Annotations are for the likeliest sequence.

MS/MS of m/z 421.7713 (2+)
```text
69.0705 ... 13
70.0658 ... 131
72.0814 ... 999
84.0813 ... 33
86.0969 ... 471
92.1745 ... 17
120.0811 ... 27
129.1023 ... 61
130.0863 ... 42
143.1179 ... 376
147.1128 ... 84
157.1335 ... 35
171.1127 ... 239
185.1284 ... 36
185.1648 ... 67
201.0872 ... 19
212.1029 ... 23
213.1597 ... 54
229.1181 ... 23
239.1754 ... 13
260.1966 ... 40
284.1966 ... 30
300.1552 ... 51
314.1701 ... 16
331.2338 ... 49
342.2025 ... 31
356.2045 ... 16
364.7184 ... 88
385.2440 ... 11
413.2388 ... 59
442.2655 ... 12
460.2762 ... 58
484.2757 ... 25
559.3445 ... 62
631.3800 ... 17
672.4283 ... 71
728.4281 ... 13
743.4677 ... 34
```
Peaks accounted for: [(147.1128, "y(1) +K"), (260.1966, "y(2) +I"), (331.2338, "y(3) +A"), (460.2762, "y(4) +E"), (559.3445, "y(5) +V"), (672.4283, "y(6) +L"), (743.4677, "y(7) +A"), (171.1127, "b(2) +VA"), (284.1966, "b(3) +L"), (129.1023, "y(1)-H2O"), (130.0863, "y(1)-NH3"), (442.2655, "y(4)-H2O"), (143.1179, "a(2)"), (157.1335, "internal AL-CO"), (185.1284, "internal AL"), (185.1648, "internal LV-CO"), (201.0872, "internal EA"), (213.1597, "internal LV"), (229.1181, "internal VE"), (300.1552, "internal VEA"), (314.1701, "internal EAI"), (342.2025, "internal LVE"), (413.2388, "internal ALVE"), (72.0814, "imm(V)"), (84.0813, "imm(K-NH3)"), (86.0969, "imm(L/I)")]
Proposed peptide: VALVEAIK (secure)
Molecular formula: C39H71N9O11
Theoretical neutral mass: 841.5273 Da
Cleavages seen: 7 of 7
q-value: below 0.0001
Source protein: RNA polymerase sigma factor FliA (fliA, B6EJC0)
Protein positions: 181-188
Species: Aliivibrio salmonicida
Order not fixed by the main ion series: none

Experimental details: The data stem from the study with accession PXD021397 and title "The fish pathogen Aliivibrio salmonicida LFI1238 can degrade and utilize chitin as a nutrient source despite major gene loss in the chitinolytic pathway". The analysed material came from Aliivibrio salmonicida LFI1238. Sample conditions: strain: LFI1238; medium: minimal medium with 1% beta-chitin as sole carbon source; time: mid-exponential phase. Digestion of the proteins employed trypsin. Fragmentation by HCD; spectra measured on Q Exactive.